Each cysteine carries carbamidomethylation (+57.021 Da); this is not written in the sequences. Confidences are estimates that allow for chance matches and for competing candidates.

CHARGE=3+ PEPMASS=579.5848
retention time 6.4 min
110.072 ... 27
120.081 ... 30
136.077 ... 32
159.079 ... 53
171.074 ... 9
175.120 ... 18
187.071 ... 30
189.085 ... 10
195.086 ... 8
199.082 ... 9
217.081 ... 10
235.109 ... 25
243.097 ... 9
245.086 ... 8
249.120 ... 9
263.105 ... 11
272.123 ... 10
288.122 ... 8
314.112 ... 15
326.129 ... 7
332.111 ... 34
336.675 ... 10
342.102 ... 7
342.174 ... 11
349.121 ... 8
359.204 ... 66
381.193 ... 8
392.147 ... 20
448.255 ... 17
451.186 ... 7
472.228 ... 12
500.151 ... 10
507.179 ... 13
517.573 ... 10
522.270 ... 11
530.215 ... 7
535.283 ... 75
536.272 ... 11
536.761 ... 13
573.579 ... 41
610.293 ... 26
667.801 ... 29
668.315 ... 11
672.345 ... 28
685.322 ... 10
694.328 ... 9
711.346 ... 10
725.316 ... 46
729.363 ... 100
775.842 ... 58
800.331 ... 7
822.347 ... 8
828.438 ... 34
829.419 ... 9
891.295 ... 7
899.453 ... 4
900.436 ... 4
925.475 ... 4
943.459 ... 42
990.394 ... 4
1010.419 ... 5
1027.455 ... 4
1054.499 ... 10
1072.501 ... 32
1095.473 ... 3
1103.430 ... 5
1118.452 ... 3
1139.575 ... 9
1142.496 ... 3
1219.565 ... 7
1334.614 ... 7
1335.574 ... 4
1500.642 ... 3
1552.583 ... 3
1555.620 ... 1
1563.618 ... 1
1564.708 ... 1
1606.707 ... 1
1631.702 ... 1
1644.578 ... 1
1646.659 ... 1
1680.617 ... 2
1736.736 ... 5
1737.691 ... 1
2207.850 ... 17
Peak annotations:
- 729.363: y7
- 535.283: y5
- 775.842: y14 2+
- 159.079: a2
- 725.316: y13 2+
- 943.459: y9
- 573.579: p-H2O 3+
- 332.111: TDD internal
- 828.438: y8
- 1072.501: y10
- 187.071: b2
- 120.081: imm. F
- 667.801: y12 2+
- 672.345: y6
- 110.072: imm. H
- 610.293: y11 2+
- 392.147: DFE internal
- 175.120: y1
- 448.255: y4
- 536.761: y10 2+
- 472.228: y9 2+
- 711.346: y7-H2O
- 189.085: ST internal
- 1054.499: y10-H2O
- 217.081: TD internal
- 272.123: DVG internal
- 336.675: y6 2+
- 195.086: GH internal
- 288.122: b3
- 891.295: b8-H2O
- 1219.565: y11
- 1334.614: y12
- 1736.736: p
Peptide call: DATDDFEDVGHSTTAR, 0.99
Modified residues: none; Elemental formula: C70H105N21O31; Calculated monoisotopic mass: 1735.7285 Da; Explained intensity: 66%; Backbone bonds with an ion: 12 of 15; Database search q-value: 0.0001

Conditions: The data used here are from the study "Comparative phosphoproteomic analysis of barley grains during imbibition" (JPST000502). Experimental condition: organism: Hordeum vulgare; strain: Golden Promise; material: embryo; extract: phosphopeptide enrichment (HAMMOC, titania). Digested with trypsin. The spectra were recorded on TripleTOF 5600.